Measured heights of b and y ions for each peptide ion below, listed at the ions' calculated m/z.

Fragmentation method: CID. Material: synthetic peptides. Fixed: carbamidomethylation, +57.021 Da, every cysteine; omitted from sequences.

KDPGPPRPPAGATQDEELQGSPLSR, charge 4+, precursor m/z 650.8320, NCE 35
236.65;0.01 (y4^2)
244.13;0.02 (b2)
248.13;0.01 (b5^2)
250.14;0.01 (b7^3)
262.15;0.02 (y2)
280.16;0.01 (y5^2)
282.49;0.01 (b8^3)
314.84;0.01 (b9^3)
338.52;0.01 (b10^3)
341.18;0.01 (b3)
357.53;0.02 (b11^3)
372.70;0.04 (y7^2)
374.71;0.02 (b7^2)
375.24;0.03 (y3)
381.21;0.01 (b12^3)
398.20;0.01 (b4)
423.24;0.01 (b8^2)
429.25;0.07 (y8^2)
472.29;0.18 (y4)
493.77;0.02 (y9^2)
495.26;0.02 (b5)
495.92;0.01 (b15^3)
507.28;0.02 (b10^2)
538.93;0.07 (b16^3)
558.29;0.04 (y10^2)
559.32;0.14 (y5)
571.31;0.06 (b12^2)
581.95;0.25 (b17^3)
592.31;0.03 (b6)
616.34;0.51 (y6)
619.64;0.40 (b18^3)
621.83;0.07 (b13^2)
662.33;0.18 (b19^3)
670.34;0.02 (y19^3)
681.34;0.25 (b20^3)
685.86;0.08 (b14^2)
702.69;0.02 (y20^3)
710.35;0.28 (b21^3)
730.35;0.02 (y13^2)
743.38;0.08 (b15^2)
744.40;0.28 (y7)
748.41;0.03 (b7)
754.05;0.01 (y22^3)
765.87;0.03 (y14^2)
780.39;0.11 (b23^3)
786.40;0.04 (y23^3)
794.38;0.03 (y15^2)
807.90;0.12 (b16^2)
809.40;0.06 (b24^3)
829.90;0.02 (y16^2)
845.46;0.02 (b8)
857.48;0.03 (y8)
872.42;1.00 (b17^2)
878.43;0.02 (y17^2)
928.96;0.26 (b18^2)
942.52;0.01 (b9)
986.53;0.01 (y9)
992.99;0.02 (b19^2)
1013.55;0.01 (b10)
1021.50;0.01 (b20^2)
1053.53;0.01 (y20^2)
1065.02;0.03 (b21^2)
1070.57;0.01 (b11)
1115.57;0.01 (y10)
1141.61;0.01 (b12)
1170.08;0.01 (b23^2)
1213.60;0.01 (b24^2)
1230.60;0.01 (y11)
1236.61;0.01 (y24^2)
1242.66;0.01 (b13)
1370.72;0.01 (b14)

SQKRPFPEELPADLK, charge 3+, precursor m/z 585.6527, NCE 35
216.10;0.01 (b2)
250.65;0.01 (b4^2)
260.20;0.17 (y2)
272.16;0.01 (y5^2)
299.18;0.01 (b5^2)
328.70;0.01 (y6^2)
344.19;0.01 (b3)
372.71;0.01 (b6^2)
375.22;0.01 (y3)
393.22;0.01 (y7^2)
421.24;0.01 (b7^2)
446.26;0.01 (y4)
485.76;0.04 (b8^2)
500.29;0.02 (b4)
506.27;0.07 (y9^2)
543.31;0.11 (y5)
550.28;0.04 (b9^2)
579.81;0.04 (y10^2)
606.82;0.12 (b10^2)
628.33;0.01 (y11^2)
655.35;0.01 (b11^2)
656.40;0.04 (y6)
690.87;0.01 (b12^2)
706.38;0.05 (y12^2)
744.42;0.06 (b6)
748.38;1.00 (b13^2)
770.43;0.16 (y13^2)
785.44;0.04 (y7)
804.92;0.09 (b14^2)
834.46;0.01 (y14^2)
841.47;0.01 (b7)
914.48;0.02 (y8)
970.51;0.01 (b8)
1011.54;0.01 (y9)
1099.55;0.01 (b9)
1158.60;0.01 (y10)
1212.64;0.03 (b10)
1255.66;0.01 (y11)
1309.69;0.01 (b11)
1495.75;0.01 (b13)

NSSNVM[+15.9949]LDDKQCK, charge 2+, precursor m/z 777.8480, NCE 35
289.11;0.05 (b3)
307.14;0.16 (y2)
403.16;0.05 (b4)
435.20;0.13 (y3)
502.23;0.28 (b5)
527.24;0.04 (y8^2)
563.30;1.00 (y4)
576.77;0.03 (y9^2)
624.78;0.04 (b11^2)
633.79;0.28 (y10^2)
649.26;0.10 (b6)
677.31;0.57 (y11^2)
678.32;0.56 (y5)
704.80;0.07 (b12^2)
720.83;0.35 (y12^2)
762.35;0.08 (b7)
793.35;0.33 (y6)
877.37;0.19 (b8)
906.43;0.38 (y7)
992.40;0.52 (b9)
1053.47;0.61 (y8)
1120.49;0.09 (b10)
1152.54;0.16 (y9)
1248.55;0.10 (b11)
1266.58;0.07 (y10)
1353.61;0.03 (y11)
1408.58;0.07 (b12)
1440.65;0.01 (y12)

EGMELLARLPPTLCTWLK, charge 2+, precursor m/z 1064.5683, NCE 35
318.11;0.01 (b3)
446.28;0.06 (y3)
447.15;0.02 (b4)
507.28;0.01 (b9^2)
547.32;0.06 (y4)
558.30;0.01 (y9^2)
560.24;0.02 (b5)
604.33;0.01 (b11^2)
654.85;0.02 (b12^2)
673.32;0.02 (b6)
692.89;0.01 (y11^2)
707.35;0.13 (y5)
711.39;0.03 (b13^2)
728.41;0.03 (y12^2)
744.36;0.03 (b7)
784.95;0.03 (y13^2)
791.41;0.03 (b14^2)
820.44;0.06 (y6)
841.49;0.12 (y14^2)
841.93;0.18 (b15^2)
900.46;0.51 (b8)
906.02;0.05 (y15^2)
921.49;0.06 (y7)
934.97;0.11 (b16^2)
971.54;0.05 (y16^2)
991.52;0.19 (b17^2)
1013.54;1.00 (b9)
1018.54;0.16 (y8)
1110.60;0.11 (b10)
1115.59;0.86 (y9)
1207.65;0.02 (b11)
1228.68;0.20 (y10)
1308.70;0.10 (b12)
1384.78;0.10 (y11)
1421.78;0.22 (b13)
1455.81;0.13 (y12)
1568.90;0.06 (y13)
1581.81;0.09 (b14)
1681.98;0.01 (y14)
1682.86;0.11 (b15)
1811.02;0.01 (y15)
1868.94;0.09 (b16)
1982.02;0.06 (b17)
1999.09;0.01 (y17)

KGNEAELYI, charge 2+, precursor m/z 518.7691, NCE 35
186.12;0.01 (b2)
215.11;0.01 (b4^2)
295.17;0.39 (y2)
300.17;0.02 (b3)
315.15;0.01 (b6^2)
371.69;0.05 (b7^2)
408.25;0.10 (y3)
429.21;0.03 (b4)
453.22;0.75 (b8^2)
500.25;0.12 (b5)
537.29;0.03 (y4)
608.33;0.02 (y5)
629.29;0.16 (b6)
737.37;0.01 (y6)
742.37;0.78 (b7)
851.41;0.01 (y7)
905.44;1.00 (b8)
908.44;0.01 (y8)

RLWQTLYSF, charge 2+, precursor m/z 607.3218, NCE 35
253.12;0.39 (y2)
270.19;0.05 (b2)
343.19;0.04 (b5^2)
399.73;0.02 (b6^2)
416.18;0.27 (y3)
456.27;0.06 (b3)
481.27;0.17 (b7^2)
524.78;1.00 (b8^2)
529.27;0.13 (y4)
584.33;0.29 (b4)
630.31;0.05 (y5)
685.38;0.05 (b5)
758.37;0.02 (y6)
798.46;0.48 (b6)
944.45;0.01 (y7)
961.53;0.68 (b7)
1048.56;0.24 (b8)

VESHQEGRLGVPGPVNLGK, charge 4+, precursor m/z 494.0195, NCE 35
147.11;0.01 (y1)
159.11;0.01 (y3^2)
204.13;0.01 (y2)
227.11;0.01 (b4^2)
229.12;0.08 (b2)
314.19;0.66 (y6^2)
316.15;0.01 (b3)
317.22;0.02 (y3)
346.18;0.01 (b9^3)
355.66;0.01 (b6^2)
365.18;0.01 (b10^3)
391.23;0.89 (y8^2)
398.21;0.09 (b11^3)
430.56;0.04 (b12^3)
431.26;0.19 (y4)
440.77;0.01 (y9^2)
449.57;0.41 (b13^3)
453.21;0.03 (b4)
462.22;0.02 (b8^2)
469.28;0.02 (y10^2)
481.92;0.06 (b14^3)
507.62;0.02 (y15^3)
518.76;0.02 (b9^2)
530.33;0.14 (y5)
547.27;0.15 (b10^2)
552.95;0.01 (b16^3)
553.31;0.01 (y16^3)
596.81;0.71 (b11^2)
603.87;0.02 (y12^2)
625.33;0.27 (y18^3)
627.38;0.27 (y6)
632.38;0.05 (y13^2)
645.33;0.01 (b12^2)
673.84;1.00 (b13^2)
684.40;0.13 (y7)
696.90;0.01 (y14^2)
710.31;0.02 (b6)
722.37;0.01 (b14^2)
760.93;0.02 (y15^2)
771.90;0.02 (b15^2)
781.46;0.04 (y8)
829.46;0.02 (y16^2)
923.43;0.01 (b8)
1093.54;0.01 (b10)
1192.61;0.01 (b11)
1206.73;0.01 (y12)

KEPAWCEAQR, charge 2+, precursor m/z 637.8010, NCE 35
258.14;0.06 (b2)
303.18;0.02 (y2)
332.15;0.01 (y5^2)
355.20;0.02 (b3)
374.21;0.07 (y3)
386.68;0.01 (b6^2)
425.19;0.06 (y6^2)
426.23;0.03 (b4)
451.20;0.01 (b7^2)
460.71;0.02 (y7^2)
503.26;0.07 (y4)
509.23;0.81 (y8^2)
573.75;0.08 (y9^2)
612.31;0.04 (b5)
663.29;0.22 (y5)
772.34;0.01 (b6)
849.37;0.17 (y6)
901.39;0.03 (b7)
920.40;0.06 (y7)
972.42;0.01 (b8)
1017.46;1.00 (y8)
1100.48;0.02 (b9)
1146.50;0.11 (y9)

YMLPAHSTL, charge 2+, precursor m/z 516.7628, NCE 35
229.12;0.01 (y4^2)
233.15;0.01 (y2)
295.11;0.58 (b2)
313.17;0.01 (y6^2)
320.18;0.01 (y3)
357.18;0.01 (b6^2)
369.71;0.11 (y7^2)
408.20;0.32 (b3)
435.23;0.02 (y8^2)
451.22;0.16 (b8^2)
457.24;0.02 (y4)
505.25;0.05 (b4)
528.28;0.02 (y5)
576.29;0.02 (b5)
625.33;0.93 (y6)
713.34;0.02 (b6)
738.41;1.00 (y7)
800.38;0.03 (b7)
869.45;0.04 (y8)
901.42;0.04 (b8)

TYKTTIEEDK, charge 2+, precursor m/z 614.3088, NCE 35
262.14;0.14 (y2)
265.12;0.06 (b2)
298.16;0.01 (b5^2)
317.16;0.01 (y5^2)
391.18;0.08 (y3)
393.21;0.06 (b3)
418.21;0.01 (y7^2)
482.25;0.77 (y8^2)
483.74;0.02 (b8^2)
494.26;0.12 (b4)
520.22;0.12 (y4)
541.26;0.01 (b9^2)
563.78;0.13 (y9^2)
595.31;0.04 (b5)
633.31;0.06 (y5)
708.39;0.07 (b6)
734.36;0.35 (y6)
835.40;1.00 (y7)
837.44;0.11 (b7)
963.50;0.57 (y8)
966.48;0.16 (b8)
1081.50;0.13 (b9)
1126.56;0.01 (y9)

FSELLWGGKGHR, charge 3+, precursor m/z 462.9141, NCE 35
175.12;0.03 (y1)
185.10;0.01 (y3^2)
235.11;0.11 (b2)
249.15;0.01 (y4^2)
277.66;0.01 (y5^2)
306.17;0.03 (y6^2)
312.18;0.01 (y2)
364.15;0.04 (b3)
369.20;0.02 (y3)
399.21;0.09 (y7^2)
455.75;0.17 (y8^2)
477.23;0.03 (b4)
497.29;0.01 (y4)
509.77;0.01 (b9^2)
512.30;0.15 (y9^2)
538.28;0.01 (b10^2)
554.32;0.01 (y5)
576.82;1.00 (y10^2)
590.32;0.01 (b5)
606.81;0.03 (b11^2)
611.34;0.06 (y6)
620.33;0.54 (y11^2)
776.40;0.01 (b6)
797.42;0.01 (y7)
833.42;0.01 (b7)
910.50;0.01 (y8)
1075.56;0.01 (b10)

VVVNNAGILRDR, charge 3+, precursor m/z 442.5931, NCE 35
145.58;0.01 (y2^2)
175.12;0.02 (y1)
199.14;0.32 (b2)
223.63;0.01 (y3^2)
280.17;0.01 (y4^2)
290.15;0.01 (y2)
298.21;0.03 (b3)
365.22;0.02 (y6^2)
400.74;0.02 (y7^2)
412.26;0.01 (b4)
446.25;0.01 (y3)
457.76;0.05 (y8^2)
518.82;0.01 (b10^2)
526.30;0.01 (b5)
564.32;1.00 (y10^2)
576.33;0.02 (b11^2)
613.85;0.18 (y11^2)
654.36;0.01 (b7)
672.42;0.01 (y5)
729.44;0.01 (y6)
767.44;0.01 (b8)
800.47;0.01 (y7)
880.53;0.01 (b9)
914.52;0.01 (y8)

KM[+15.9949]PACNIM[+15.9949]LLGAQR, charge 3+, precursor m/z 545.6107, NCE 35
175.12;0.05 (y1)
187.10;0.01 (b3^2)
216.12;0.01 (y4^2)
272.66;0.03 (y5^2)
276.14;0.06 (b2)
302.63;0.01 (b5^2)
303.18;0.11 (y2)
329.21;0.04 (y6^2)
359.65;0.02 (b6^2)
373.19;0.01 (b3)
374.21;0.12 (y3)
402.72;0.27 (y7^2)
416.20;0.30 (b7^2)
431.24;0.93 (y4)
444.23;0.05 (b4)
459.27;0.14 (y8^2)
489.71;0.34 (b8^2)
516.29;0.04 (y9^2)
544.32;0.01 (y5)
546.26;0.01 (b9^2)
596.30;0.07 (y10^2)
602.80;1.00 (b10^2)
604.26;0.33 (b5)
631.31;0.15 (b11^2)
631.82;0.15 (y11^2)
657.40;0.25 (y6)
666.83;0.14 (b12^2)
680.35;0.27 (y12^2)
718.30;0.16 (b6)
730.86;0.11 (b13^2)
753.86;0.11 (y13^2)
804.44;0.30 (y7)
831.39;0.10 (b7)
917.52;0.01 (y8)
978.42;0.03 (b8)
1031.57;0.01 (y9)
1091.50;0.02 (b9)
1204.59;0.01 (b10)
1332.65;0.01 (b12)

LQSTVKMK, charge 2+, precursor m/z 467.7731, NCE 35
147.11;0.05 (y1)
242.15;0.28 (b2)
253.16;0.04 (y4^2)
278.15;0.04 (y2)
329.18;0.05 (b3)
329.20;0.05 (b6^2)
347.20;0.03 (y6^2)
406.25;0.04 (y3)
411.23;0.09 (y7^2)
430.23;0.05 (b4)
505.32;0.04 (y4)
529.30;0.03 (b5)
606.36;0.11 (y5)
657.39;0.04 (b6)
693.40;1.00 (y6)
788.43;0.11 (b7)
821.45;0.05 (y7)